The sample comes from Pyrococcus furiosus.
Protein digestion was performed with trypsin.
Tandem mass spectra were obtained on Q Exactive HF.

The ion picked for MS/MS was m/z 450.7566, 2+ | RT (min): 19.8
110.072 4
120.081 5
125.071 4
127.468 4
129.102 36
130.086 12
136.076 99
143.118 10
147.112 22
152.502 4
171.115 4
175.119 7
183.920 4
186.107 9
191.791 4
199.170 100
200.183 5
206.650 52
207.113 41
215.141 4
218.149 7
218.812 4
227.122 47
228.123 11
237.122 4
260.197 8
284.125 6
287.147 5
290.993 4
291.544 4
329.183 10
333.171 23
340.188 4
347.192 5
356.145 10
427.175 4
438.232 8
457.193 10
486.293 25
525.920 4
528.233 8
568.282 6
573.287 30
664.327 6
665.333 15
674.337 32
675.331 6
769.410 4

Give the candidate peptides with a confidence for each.
  LITPEEAK 98%

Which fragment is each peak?
129.10: y1-H2O
130.09: y1-NH3
147.11: y1
218.15: y2
287.15: y5^2
329.18: y3-H2O
347.19: y3
573.29: y5
674.34: y6
769.41: y7-H2O

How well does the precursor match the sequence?
Using the theoretical m/z of 450.7555, one obtains an error of +2.5 ppm.

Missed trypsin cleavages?
No.